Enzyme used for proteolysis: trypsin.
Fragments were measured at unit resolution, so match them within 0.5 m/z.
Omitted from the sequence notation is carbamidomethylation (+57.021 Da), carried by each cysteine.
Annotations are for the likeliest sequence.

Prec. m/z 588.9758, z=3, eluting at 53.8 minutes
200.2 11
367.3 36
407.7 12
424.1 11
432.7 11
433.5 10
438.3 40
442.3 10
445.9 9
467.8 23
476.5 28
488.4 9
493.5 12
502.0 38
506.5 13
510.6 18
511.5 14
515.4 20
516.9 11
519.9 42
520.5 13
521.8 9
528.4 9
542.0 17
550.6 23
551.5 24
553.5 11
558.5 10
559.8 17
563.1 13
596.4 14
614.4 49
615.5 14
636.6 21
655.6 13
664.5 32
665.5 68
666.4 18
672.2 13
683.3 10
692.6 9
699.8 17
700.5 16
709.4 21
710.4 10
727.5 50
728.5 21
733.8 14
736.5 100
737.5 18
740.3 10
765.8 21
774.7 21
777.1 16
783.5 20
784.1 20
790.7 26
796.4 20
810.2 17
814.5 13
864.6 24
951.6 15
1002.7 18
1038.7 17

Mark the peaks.
y3 +GYK: 367.3
y4 +A: 438.3
y5 +I: 551.5
y6 +N: 665.5
y7 +A: 736.5
y8 +Q: 864.6
y9 +S: 951.6
y9^2: 476.5
y10 +S: 1038.7
y10^2: 519.9
y14^2: 740.3
y15^2 +S: 783.5
b2 +AQ: 200.2
b6: 614.4
b7 +L: 727.5
b8 +S: 814.5
b8^2: 407.7
b13^2: 664.5
b16^2 +AGY: 810.2
b6-H2O: 596.4
b10-H2O^2: 506.5
b11-H2O^2: 542.0
b13-H2O^2: 655.6
b5 or b10^2: 515.4
b6 M+1: 615.5
y6 M+1: 666.4
y7 M+1: 737.5

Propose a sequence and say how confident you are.
AQSLDVLSSQANIAGYK
P(correct): 99%

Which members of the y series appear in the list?
y3, y4, y5, y6, y7, y8, y9, y10, y14 and y15.